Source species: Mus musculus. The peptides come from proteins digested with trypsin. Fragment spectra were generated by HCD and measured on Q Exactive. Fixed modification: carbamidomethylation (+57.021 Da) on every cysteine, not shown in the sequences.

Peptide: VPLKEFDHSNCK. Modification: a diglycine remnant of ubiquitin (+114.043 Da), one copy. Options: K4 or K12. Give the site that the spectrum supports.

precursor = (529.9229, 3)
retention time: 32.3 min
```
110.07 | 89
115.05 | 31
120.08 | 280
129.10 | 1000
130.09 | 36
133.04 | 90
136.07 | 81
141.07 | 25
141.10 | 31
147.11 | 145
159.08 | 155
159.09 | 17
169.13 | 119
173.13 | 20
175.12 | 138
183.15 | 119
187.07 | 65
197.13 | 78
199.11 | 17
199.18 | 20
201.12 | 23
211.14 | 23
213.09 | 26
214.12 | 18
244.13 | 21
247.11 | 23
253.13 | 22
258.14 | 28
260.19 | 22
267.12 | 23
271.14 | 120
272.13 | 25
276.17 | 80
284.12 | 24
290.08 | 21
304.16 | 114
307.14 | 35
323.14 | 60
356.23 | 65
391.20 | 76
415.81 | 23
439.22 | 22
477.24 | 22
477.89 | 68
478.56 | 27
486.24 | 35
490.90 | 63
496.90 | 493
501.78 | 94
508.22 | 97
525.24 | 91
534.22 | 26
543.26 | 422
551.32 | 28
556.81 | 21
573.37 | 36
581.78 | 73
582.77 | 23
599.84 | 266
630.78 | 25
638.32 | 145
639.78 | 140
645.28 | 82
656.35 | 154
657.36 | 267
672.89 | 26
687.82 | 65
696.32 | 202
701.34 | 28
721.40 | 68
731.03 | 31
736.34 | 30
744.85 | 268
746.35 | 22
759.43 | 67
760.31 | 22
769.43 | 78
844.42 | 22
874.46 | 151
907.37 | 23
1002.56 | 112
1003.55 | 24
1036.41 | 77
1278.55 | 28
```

K4, not K12, is consistent with y1 at 147.11, y4 at 508.22 and y5 at 645.28. With the modification at K4, the peptide reads VPLK(+114.04)EFDHSNCK.

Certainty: 99%
Identified fragments:
110.07	imm(H)
120.08	imm(F)
129.10	y1-H2O
130.09	y1-NH3
133.04	imm(C(cam))
147.11	y1
169.13	a2
197.13	b2
307.14	y2
323.14	y5++
496.90	y11+++
508.22	y4
630.78	y9-H2O++
639.78	y9++
645.28	y5
696.32	y10++
736.34	y11-NH3++
744.85	y11++
760.31	y6
844.42	internal PLK(+114.04)EFD
907.37	y7
1036.41	y8
1278.55	y9